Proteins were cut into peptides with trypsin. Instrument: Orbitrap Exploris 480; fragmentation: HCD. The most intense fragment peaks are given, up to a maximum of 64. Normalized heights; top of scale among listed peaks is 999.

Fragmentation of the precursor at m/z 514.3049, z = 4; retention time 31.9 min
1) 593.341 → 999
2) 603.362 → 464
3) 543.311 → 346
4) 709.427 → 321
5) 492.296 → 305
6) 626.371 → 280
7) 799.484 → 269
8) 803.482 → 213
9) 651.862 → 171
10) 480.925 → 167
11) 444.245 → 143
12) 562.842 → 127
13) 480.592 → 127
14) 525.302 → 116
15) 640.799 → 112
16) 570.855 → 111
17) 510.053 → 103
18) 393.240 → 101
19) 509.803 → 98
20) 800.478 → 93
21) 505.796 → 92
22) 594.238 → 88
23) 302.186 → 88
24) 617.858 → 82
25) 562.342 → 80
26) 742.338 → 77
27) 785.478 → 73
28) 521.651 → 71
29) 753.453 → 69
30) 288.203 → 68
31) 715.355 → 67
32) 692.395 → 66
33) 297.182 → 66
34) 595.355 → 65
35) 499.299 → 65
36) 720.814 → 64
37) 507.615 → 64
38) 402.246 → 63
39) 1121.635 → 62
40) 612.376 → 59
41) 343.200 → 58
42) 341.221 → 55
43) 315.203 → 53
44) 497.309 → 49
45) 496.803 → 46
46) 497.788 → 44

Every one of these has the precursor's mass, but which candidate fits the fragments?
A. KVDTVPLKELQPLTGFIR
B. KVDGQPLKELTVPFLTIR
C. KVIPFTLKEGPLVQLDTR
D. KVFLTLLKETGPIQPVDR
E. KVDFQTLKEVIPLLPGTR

A. Matched b and y ion counts: 13 for A, 2 for B, 0 for C, 0 for D and 2 for E.

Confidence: near certain, 99%
Marked peaks: 288.20 -> y2, 315.20 -> a3, 343.20 -> b3, 393.24 -> y7-H2O++, 402.25 -> y7++, 444.25 -> b4, 492.30 -> y4, 505.80 -> b9++, 509.80 -> parent-H2O++++, 510.05 -> parent-NH3++++, 521.65 -> b14+++, 525.30 -> b5-H2O, 543.31 -> b5, 562.34 -> b10++, 593.34 -> y5, 617.86 -> b11-NH3++, 626.37 -> b11++, 709.43 -> internal-PLKELQ, 753.45 -> b7, 785.48 -> y7-H2O, 803.48 -> y7